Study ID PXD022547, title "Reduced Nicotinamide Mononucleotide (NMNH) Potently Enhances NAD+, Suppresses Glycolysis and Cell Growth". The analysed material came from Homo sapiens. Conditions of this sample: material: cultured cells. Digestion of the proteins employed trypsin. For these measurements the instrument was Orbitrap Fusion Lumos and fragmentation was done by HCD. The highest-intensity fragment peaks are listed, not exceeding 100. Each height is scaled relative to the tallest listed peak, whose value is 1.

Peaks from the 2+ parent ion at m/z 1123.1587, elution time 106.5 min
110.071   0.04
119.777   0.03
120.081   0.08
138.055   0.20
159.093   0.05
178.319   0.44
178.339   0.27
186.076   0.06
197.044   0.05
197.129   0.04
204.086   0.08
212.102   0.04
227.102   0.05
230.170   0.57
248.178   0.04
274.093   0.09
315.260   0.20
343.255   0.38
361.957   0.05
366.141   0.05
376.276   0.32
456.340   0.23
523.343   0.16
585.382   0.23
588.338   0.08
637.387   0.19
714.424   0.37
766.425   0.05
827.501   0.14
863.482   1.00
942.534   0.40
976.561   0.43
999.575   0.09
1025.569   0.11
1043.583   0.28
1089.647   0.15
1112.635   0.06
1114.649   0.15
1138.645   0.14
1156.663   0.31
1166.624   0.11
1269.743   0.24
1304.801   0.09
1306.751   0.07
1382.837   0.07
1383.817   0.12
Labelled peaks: 376.276 (y1 +K[+229.1629]), 523.343 (y2 +F), 637.387 (y3 +N), 766.425 (y4 +E), 863.482 (y5 +P), 976.561 (y6 +L), 1089.647 (y7 +I), 343.255 (b1 +[+229.1629]-I), 456.340 (b2 +L), 585.382 (b3 +E), 714.424 (b4 +E), 827.501 (b5 +I), 942.534 (b6 +D), 1043.583 (b7 +T), 1156.663 (b8 +L), 1269.743 (b9 +I), 1382.837 (b10 +L), 1025.569 (b7-H2O), 1138.645 (b8-H2O), 315.260 (a1), 1114.649 (parent-NH3^2+), 227.102 (PE internal), 120.081 (imm(F)), 230.170 (cleaved tag)
Possible peptides: {"[+229.1629]-ILEEIDTLILPENFK[+229.1629]": "firm, 99%"}
Mods: a TMT 6/10/11-plex tag on the N-terminus and a TMT 6/10/11-plex tag on K15 | Formula: C99[13C]8H175N19[15N]2O30 | Intensity explained: 74% | Cleavages seen: 14 of 14 | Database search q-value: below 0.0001 | Neutral mass: 2244.303 Da